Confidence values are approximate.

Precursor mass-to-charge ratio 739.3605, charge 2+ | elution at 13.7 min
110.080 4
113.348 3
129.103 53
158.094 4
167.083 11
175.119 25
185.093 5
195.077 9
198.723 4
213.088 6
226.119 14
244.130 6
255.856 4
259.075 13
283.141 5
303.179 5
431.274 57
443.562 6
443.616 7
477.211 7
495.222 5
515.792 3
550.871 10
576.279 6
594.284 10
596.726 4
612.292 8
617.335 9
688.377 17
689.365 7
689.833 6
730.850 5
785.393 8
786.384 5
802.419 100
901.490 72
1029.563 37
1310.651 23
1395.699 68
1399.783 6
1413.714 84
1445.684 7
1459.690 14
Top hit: EM(+15.99)GDKVNAADKQR (confident)
Modified residues: oxidation on M2
Elemental formula: C58H100N20O23S
Backbone bonds with an ion: 7 of 12
Precursor neutral mass: 1476.706 Da
Order taken from the database: E1-K5, A9-D10
Ions assigned:
110.080 4 ?
113.348 3 ?
129.103 53 ?
158.094 4 y1-NH3
167.083 11 ?
175.119 25 y1
185.093 5 ?
195.077 9 ?
198.723 4 ?
213.088 6 b2-CH4SO
226.119 14 ?
244.130 6 internal-DK
255.856 4 ?
259.075 13 b2-H2O
283.141 5 ?
303.179 5 y2
431.274 57 y3
443.562 6 ?
443.616 7 ?
477.211 7 ?
495.222 5 ?
515.792 3 ?
550.871 10 ?
576.279 6 ?
594.284 10 ?
596.726 4 ?
612.292 8 ?
617.335 9 y5
688.377 17 y6
689.365 7 ?
689.833 6 ?
730.850 5 precursor-NH3^2
785.393 8 y7-NH3
786.384 5 ?
802.419 100 y7
901.490 72 y8
1029.563 37 ?
1310.651 23 ?
1395.699 68 ?
1399.783 6 ?
1413.714 84 ?
1445.684 7 ?
1459.690 14 ?

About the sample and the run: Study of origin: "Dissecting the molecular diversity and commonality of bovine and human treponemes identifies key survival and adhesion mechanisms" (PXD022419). Sample details: organism: Treponema sp. T19; material: cell pellet. Digestion enzyme: trypsin. What were the spectra measured on? Q Exactive.